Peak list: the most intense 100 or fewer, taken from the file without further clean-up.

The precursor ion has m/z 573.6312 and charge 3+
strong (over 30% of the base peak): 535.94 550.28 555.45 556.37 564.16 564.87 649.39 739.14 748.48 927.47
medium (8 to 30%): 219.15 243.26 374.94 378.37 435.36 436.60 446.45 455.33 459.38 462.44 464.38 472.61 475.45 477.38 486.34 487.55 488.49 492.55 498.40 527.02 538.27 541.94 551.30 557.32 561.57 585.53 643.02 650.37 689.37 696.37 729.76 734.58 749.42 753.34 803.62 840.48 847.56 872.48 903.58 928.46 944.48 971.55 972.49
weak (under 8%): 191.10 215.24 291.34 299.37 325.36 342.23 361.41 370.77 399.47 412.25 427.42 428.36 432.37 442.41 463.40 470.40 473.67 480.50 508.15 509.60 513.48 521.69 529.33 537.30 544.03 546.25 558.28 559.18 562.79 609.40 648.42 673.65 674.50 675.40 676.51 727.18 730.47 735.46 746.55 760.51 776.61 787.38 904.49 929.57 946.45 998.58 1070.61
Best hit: IEVGKDETVVVDGSGSK
Confidence in the match: near certain
Chemical formula: C72H123N19O29 | Calculated mass: 1717.8734 Da | Share of listed intensity explained: 41% | Backbone bonds with an ion: 10 of 16 | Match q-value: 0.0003
Fragment assignments: y15^2 = 739.14 | y7 = 649.39 | y8 = 748.48 | y6 = 550.28 | b10^2 = 535.94 | b9 = 971.55 | b9-H2O^2 = 477.38 | y8^2 = 374.94 | b9^2 = 486.34 | b12^2 = 643.02 | b10-H2O^2 = 527.02 | y7 13C = 650.37 | b2 = 243.26 | y5 = 435.36 | b15-H2O^2 = 734.58 | b8 = 872.48 | b9 13C = 972.49 | y9 = 847.56 | y8 13C = 749.42 | y14^2 = 689.37 | y6 13C = 551.30 | b11^2 = 585.53 | y16^2 = 803.62 | y4 = 378.37 | b3 = 342.23 | a2 = 215.24 | y3 = 291.34 | b10 = 1070.61

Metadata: The study covers Bathymodiolus thermophilus and Bathymodiolus azoricus. Recorded for this sample: material: gill tissue. The protein sample was treated with trypsin for digestion. Fragment m/z values are accurate only to about 0.5.